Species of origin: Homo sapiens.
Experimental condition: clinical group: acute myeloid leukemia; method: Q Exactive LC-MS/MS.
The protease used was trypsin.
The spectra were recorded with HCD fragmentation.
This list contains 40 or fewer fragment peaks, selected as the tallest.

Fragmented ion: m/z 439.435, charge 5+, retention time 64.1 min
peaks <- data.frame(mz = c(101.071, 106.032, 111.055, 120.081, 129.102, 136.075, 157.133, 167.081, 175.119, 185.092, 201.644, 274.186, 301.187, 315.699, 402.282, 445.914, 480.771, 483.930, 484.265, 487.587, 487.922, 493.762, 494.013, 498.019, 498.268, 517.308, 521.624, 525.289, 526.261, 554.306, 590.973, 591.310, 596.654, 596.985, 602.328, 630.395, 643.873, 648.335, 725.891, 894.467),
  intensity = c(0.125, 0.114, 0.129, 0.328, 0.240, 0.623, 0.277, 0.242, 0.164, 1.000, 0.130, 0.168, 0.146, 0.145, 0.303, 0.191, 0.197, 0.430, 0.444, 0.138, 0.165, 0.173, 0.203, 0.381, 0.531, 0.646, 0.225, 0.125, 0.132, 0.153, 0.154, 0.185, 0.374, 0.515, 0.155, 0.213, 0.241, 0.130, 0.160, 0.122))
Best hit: [Carbamyl]-LTMQNLNDRLASYLDKVR
ID confidence: 0.50
Lower-ranked matches: [Carbamyl]-ITMQNLNDRLASYLDKVR (0.50)
Observed mass: 2192.139 Da
Annotated peaks (first sequence):
101.071: imm Q
129.102: a1+
136.075: imm Y
175.119: y1+
201.644: y3++
274.186: y2+
315.699: y5++
402.282: y3+
445.914: y11+++
483.930: y12+++
484.265: y12+++ isotope
517.308: y4+
521.624: y13+++
602.328: y15+++
630.395: y5+
648.335: b11-H2O++
894.467: y15-NH3++